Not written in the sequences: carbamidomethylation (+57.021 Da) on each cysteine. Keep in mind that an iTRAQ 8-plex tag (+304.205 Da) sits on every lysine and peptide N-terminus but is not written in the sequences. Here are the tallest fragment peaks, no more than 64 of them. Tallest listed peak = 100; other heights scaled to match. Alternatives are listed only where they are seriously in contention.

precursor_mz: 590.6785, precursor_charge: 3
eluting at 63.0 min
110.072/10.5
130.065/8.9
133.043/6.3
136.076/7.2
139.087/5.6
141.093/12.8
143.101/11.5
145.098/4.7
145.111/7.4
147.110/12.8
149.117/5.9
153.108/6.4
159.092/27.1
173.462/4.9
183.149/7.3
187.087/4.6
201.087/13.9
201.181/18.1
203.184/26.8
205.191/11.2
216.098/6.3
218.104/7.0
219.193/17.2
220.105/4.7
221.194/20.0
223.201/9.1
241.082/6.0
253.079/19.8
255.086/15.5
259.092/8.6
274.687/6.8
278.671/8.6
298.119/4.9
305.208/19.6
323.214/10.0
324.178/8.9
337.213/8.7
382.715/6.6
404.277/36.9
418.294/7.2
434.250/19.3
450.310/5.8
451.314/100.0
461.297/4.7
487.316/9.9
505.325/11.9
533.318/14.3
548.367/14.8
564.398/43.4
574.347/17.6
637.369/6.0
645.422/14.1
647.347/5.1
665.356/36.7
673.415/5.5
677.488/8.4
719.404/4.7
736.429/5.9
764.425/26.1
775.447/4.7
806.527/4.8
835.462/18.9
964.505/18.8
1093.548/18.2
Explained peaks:
133.04	immonium C(cam)
404.28	b1
451.31	y1
487.32	b2-H2O
505.33	b2
564.40	y2
637.37	a3
647.35	b3-H2O
665.36	b3
677.49	y3
736.43	a4
764.43	b4
806.53	y4
835.46	b5
964.51	b6
1093.55	b7
ID: VTCVAEELLK (99%)
PTMs: only the fixed ones; Bond coverage: 9 of 9; Residues whose order the peaks leave open: none

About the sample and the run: The sample derives from Sus scrofa domesticus. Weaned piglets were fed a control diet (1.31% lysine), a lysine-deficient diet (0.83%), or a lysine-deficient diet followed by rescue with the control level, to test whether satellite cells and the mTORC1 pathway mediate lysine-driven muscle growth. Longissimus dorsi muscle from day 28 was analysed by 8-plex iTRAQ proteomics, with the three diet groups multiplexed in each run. The sample: run type: fraction series; strain: Duroc x Landrace x Large White crossbred; material: longissimus dorsi skeletal muscle; multiplexed diets: control (1.31% lysine), lysine deficiency (0.83% lysine), lysine rescue, pooled reference; fraction: 14. Enzyme: trypsin. Instrument: Orbitrap Fusion (fragmentation by HCD).